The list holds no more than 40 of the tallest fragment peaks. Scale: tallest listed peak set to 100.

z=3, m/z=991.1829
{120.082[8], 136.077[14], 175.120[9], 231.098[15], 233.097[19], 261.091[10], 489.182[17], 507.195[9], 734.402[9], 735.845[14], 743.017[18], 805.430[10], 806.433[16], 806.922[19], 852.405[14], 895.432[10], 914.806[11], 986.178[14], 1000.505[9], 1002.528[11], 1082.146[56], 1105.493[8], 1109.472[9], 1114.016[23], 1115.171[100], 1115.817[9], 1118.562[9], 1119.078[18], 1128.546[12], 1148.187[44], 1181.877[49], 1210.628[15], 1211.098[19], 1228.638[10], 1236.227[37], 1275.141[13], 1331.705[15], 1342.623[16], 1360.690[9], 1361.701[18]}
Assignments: 175.120 is y1; 734.402 is y7; 805.430 is y8; 1128.546 is y11; 231.098 is b2; 1002.528 is b8; 1360.690 is b11; 1361.701 is b25-18^2+; 120.082 is Imm-F; 136.077 is Imm-Y
Top candidate: TEIPYREIPNFPVSTVEGHAGQAVFGR
Reliability: 90%
Runners-up: -
Formula: C134H203N37O40 | Calculated monoisotopic mass: 2970.4988 Da | Precursor error: +9.4 ppm | Bond coverage: 7 of 26 | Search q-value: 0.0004 | Organism: Acididesulfobacillus acetoxydans | Order taken from the database: T1-E2, I3-I8, P9-F11, P12-V16, E17-H19, G21-G26

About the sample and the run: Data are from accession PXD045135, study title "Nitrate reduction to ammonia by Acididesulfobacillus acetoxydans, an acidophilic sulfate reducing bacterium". The sample analysed here came from Acididesulfobacillus acetoxydans. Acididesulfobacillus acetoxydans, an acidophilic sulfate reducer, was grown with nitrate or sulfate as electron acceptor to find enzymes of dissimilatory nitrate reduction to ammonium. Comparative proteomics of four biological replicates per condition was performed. Sample conditions: strain: DSM 29876; material: cells; medium: anoxic basal medium with glycerol and yeast extract; time: mid-exponential phase; treatment: nitrate as electron acceptor (20 mM nitrate). enzyme=trypsin. Acquired on Orbitrap Exploris 480 with HCD.